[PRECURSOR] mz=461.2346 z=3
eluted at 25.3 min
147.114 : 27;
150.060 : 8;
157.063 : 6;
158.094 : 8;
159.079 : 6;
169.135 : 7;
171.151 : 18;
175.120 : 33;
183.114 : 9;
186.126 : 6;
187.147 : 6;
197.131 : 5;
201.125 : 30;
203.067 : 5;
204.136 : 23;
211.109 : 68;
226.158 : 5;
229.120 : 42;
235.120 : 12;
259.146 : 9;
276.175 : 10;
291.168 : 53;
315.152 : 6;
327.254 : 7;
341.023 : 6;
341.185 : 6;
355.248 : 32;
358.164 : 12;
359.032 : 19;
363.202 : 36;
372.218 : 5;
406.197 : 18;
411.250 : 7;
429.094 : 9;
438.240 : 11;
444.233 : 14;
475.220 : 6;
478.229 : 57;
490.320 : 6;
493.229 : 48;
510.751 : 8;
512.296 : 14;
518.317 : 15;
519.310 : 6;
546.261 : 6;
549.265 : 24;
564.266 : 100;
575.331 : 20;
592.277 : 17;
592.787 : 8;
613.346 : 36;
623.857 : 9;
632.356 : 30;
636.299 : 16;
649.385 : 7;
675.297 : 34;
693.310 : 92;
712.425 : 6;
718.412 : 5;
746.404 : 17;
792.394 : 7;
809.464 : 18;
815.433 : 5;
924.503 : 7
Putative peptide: RVVYGGNSADSTR, 99%
Modifications: none | Molecular formula: C56H92N20O21 | Theoretical neutral mass: 1380.6746 Da | Mass error: +5.3 ppm | Share of listed intensity explained: 25% | Precursor neutral mass: 1380.682 Da | Cleavage: one end was not made by the enzyme | Stretches of unproven order: R1-V3, S11-T12
Ion assignments:
147.114 : 27 "none";
150.060 : 8 "none";
157.063 : 6 "none";
158.094 : 8 "y(1)-NH3+";
159.079 : 6 "none";
169.135 : 7 "none";
171.151 : 18 "none";
175.120 : 33 "y(1)+";
183.114 : 9 "none";
186.126 : 6 "none";
187.147 : 6 "none";
197.131 : 5 "none";
201.125 : 30 "none";
203.067 : 5 "none";
204.136 : 23 "none";
211.109 : 68 "none";
226.158 : 5 "none";
229.120 : 42 "none";
235.120 : 12 "none";
259.146 : 9 "none";
276.175 : 10 "none";
291.168 : 53 "none";
315.152 : 6 "none";
327.254 : 7 "a(3)+";
341.023 : 6 "none";
341.185 : 6 "none";
355.248 : 32 "b(3)+";
358.164 : 12 "none";
359.032 : 19 "none";
363.202 : 36 "y(3)+";
372.218 : 5 "none";
406.197 : 18 "none";
411.250 : 7 "none";
429.094 : 9 "none";
438.240 : 11 "none";
444.233 : 14 "none";
475.220 : 6 "none";
478.229 : 57 "y(4)+";
490.320 : 6 "a(4)+";
493.229 : 48 "none";
510.751 : 8 "none";
512.296 : 14 "none";
518.317 : 15 "b(4)+";
519.310 : 6 "none";
546.261 : 6 "none";
549.265 : 24 "y(5)+";
564.266 : 100 "none";
575.331 : 20 "b(5)+";
592.277 : 17 "none";
592.787 : 8 "none";
613.346 : 36 "none";
623.857 : 9 "none";
632.356 : 30 "b(6)+";
636.299 : 16 "y(6)+";
649.385 : 7 "none";
675.297 : 34 "none";
693.310 : 92 "none";
712.425 : 6 "none";
718.412 : 5 "none";
746.404 : 17 "b(7)+";
792.394 : 7 "none";
809.464 : 18 "none";
815.433 : 5 "none";
924.503 : 7 "none"

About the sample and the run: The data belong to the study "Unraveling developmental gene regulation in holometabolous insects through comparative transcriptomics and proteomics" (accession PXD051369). Sample organism: Bombyx mori. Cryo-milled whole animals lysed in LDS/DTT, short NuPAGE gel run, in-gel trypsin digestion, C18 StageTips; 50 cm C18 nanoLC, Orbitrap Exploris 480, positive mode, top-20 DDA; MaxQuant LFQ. Digestion protease: trypsin. Mass spectrometer Orbitrap Exploris 480, fragmentation HCD.